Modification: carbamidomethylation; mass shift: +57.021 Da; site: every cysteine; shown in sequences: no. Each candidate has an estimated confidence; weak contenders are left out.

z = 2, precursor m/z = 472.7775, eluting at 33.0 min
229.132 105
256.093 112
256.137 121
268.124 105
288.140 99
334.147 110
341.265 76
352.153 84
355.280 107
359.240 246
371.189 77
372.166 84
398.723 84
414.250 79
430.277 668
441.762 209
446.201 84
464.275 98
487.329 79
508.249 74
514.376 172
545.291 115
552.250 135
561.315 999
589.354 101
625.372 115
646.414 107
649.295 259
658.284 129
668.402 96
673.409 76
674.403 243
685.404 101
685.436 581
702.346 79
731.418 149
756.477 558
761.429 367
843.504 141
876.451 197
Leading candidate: TSAGNLRIL, very high
PTMs: none
Molecular formula: C40H73N13O13
Share of listed intensity explained: 23%
Cleavages seen: 4 of 8
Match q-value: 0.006
Protein match: Cold shock protein (cspC, D9HP82)
Location: 168-176
Taxon: Caulobacter vibrioides
Residues the ladder does not order: G4-N5, L6-L9
Explained peaks: 398.723 (b8-NH3²⁺); 464.275 (p-NH3²⁺); 514.376 (y4); 668.402 (y6-NH3); 685.436 (y6); 756.477 (y7); 843.504 (y8)

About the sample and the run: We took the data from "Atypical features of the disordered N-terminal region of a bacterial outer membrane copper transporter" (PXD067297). Organism(s): Caulobacter vibrioides NA1000. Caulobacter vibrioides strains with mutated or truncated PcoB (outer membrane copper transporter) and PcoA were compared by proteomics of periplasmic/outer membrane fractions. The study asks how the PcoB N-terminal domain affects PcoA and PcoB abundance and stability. Experimental condition: strain: NA1000; medium: PYE. The proteins were cleaved with trypsin. Spectra were acquired on timsTOF Pro.